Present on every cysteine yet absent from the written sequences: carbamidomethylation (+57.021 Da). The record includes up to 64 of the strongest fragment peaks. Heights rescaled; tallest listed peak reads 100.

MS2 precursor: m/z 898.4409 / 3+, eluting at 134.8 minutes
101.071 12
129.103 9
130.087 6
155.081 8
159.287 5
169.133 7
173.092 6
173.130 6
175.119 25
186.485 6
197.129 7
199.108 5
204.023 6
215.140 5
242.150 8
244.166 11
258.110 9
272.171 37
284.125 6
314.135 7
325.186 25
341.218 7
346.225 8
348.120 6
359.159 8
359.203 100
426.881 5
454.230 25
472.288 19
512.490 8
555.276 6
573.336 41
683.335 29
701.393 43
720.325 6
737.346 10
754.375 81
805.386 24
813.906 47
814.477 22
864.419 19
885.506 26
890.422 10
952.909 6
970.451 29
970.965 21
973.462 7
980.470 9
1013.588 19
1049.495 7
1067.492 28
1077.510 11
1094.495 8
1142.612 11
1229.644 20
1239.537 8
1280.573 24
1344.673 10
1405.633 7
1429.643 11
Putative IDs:
* PVQETQAPESPGENSEQALQTLSPR - high
Modifications: none | Formula: C112H181N33O44 | Mass error: +2.5 ppm | Matched intensity: 70% | Cleavages seen: 18 of 24 | Protein: Mitochondrial antiviral-signaling protein (MAVS, Q7Z434) | Position in protein: 143-167 | Taxon: Homo sapiens | Precursor neutral mass: 2692.301 Da
Peak assignments:
m/z 175.119: y(1) +R
m/z 272.171: y(2) +P
m/z 359.203: y(3) +S
m/z 472.288: y(4) +L
m/z 573.336: y(5) +T
m/z 701.393: y(6) +Q
m/z 814.477: y(7) +L
m/z 885.506: y(8) +A
m/z 1142.612: y(10) +EQ
m/z 1229.644: y(11) +S
m/z 813.906: y(15) 2+
m/z 197.129: b(2) +PV
m/z 325.186: b(3) +Q
m/z 454.230: b(4) +E
m/z 555.276: b(5) +T
m/z 683.335: b(6) +Q
m/z 754.375: b(7) +A
m/z 980.470: b(9) +PE
m/z 1067.492: b(10) +S
m/z 805.386: y(15)-NH3 2+
m/z 737.346: b(7)-NH3
m/z 1049.495: b(10)-H2O
m/z 169.133: a(2)
m/z 155.081: int. PG
m/z 215.140: int. TL
m/z 242.150: int. LQ
m/z 258.110: int. QE
m/z 284.125: int. PGE
m/z 314.135: int. PES
m/z 101.071: Imm-Q

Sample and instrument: The specimen is from Homo sapiens. MS2 fragmentation method: HCD.